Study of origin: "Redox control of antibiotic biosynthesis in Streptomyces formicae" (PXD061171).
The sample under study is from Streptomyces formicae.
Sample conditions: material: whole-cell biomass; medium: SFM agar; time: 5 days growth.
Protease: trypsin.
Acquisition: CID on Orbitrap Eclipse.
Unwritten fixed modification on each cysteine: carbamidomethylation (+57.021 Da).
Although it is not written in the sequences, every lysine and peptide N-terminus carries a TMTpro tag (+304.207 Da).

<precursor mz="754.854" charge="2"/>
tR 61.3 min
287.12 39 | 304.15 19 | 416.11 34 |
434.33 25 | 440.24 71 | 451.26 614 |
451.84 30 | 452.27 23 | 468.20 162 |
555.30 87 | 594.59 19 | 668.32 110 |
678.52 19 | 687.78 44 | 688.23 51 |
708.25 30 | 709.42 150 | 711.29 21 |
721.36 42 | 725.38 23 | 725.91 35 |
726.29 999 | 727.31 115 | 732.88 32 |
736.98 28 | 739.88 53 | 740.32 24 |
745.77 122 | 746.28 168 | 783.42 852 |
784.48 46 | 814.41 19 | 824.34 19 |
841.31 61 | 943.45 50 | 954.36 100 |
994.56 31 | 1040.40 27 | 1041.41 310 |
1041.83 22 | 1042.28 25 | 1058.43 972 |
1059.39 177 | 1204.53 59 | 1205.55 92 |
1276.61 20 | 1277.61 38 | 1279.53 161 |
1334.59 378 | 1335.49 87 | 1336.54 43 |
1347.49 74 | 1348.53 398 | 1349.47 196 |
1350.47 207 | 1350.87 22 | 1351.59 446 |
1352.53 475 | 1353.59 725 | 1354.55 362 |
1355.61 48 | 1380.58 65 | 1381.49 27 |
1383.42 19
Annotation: 726.29 -> y(5); 841.31 -> y(6) +D; 555.30 -> b(2) +YS; 783.42 -> b(4) +ID; 943.45 -> b(5) +C; 1205.55 -> b(7) +DF; 1334.59 -> b(8) +E
Top candidate: YSIDCDFER 99%
Bond coverage: 6 of 8; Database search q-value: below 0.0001; Taxon: Streptomyces formicae; Measured neutral mass: 1507.693 Da